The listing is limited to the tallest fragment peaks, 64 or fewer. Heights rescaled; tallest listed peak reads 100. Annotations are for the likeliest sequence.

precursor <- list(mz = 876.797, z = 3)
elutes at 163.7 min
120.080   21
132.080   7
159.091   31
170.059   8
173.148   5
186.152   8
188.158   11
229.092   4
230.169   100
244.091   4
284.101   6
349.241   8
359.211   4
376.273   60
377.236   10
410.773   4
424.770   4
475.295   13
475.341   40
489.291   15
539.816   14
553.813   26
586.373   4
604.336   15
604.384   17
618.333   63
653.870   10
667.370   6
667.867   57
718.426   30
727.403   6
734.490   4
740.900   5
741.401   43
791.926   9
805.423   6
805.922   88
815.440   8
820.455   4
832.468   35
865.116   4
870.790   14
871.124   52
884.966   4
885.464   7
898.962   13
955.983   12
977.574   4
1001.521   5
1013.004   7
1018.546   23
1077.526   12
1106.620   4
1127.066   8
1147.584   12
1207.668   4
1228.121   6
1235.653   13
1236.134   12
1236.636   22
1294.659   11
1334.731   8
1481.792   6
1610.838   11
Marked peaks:
Imm-F 120.080
Imm-W 159.091
internal-NN 229.092
tag ion 230.169
internal-NE 244.091
a1 349.241
y1 376.273
b1 377.236
b3(2+) 424.770
y2 475.341
b4(2+) 489.291
b5(2+) 553.813
y3-H2O 586.373
y3 604.384
b6(2+) 618.333
b7(2+) 667.867
y4 718.426
b2 734.490
b8(2+) 741.401
b9(2+) 805.922
y5-NH3 815.440
y5 832.468
precursor-H2O(3+) 870.790
precursor-NH3(3+) 871.124
b10(2+) 898.962
b11(2+) 955.983
b4 977.574
y6-NH3 1001.521
b12(2+) 1013.004
y6 1018.546
b13(2+) 1077.526
b5 1106.620
b14(2+) 1127.066
y7 1147.584
a6 1207.668
b6 1235.653
y8 1294.659
b7 1334.731
b8 1481.792
b9 1610.838
Top hit: (tmt)-FK(tmt)NEEEVFEWNNEVK(tmt) (prob. 0.99)
Mods: a TMT 6/10/11-plex tag on the N-terminus, a TMT 6/10/11-plex tag on K2 and a TMT 6/10/11-plex tag on K15; Molecular formula: C112[13C]12H185N24[15N]3O35; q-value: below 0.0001; From protein: Alpha-aminoadipic semialdehyde dehydrogenase (Aldh7a1, Q64057); Residues whose order the peaks leave open: none

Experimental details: The study's record names Mus musculus and Rattus norvegicus. Cleaved with trypsin. Acquired on Q Exactive HF.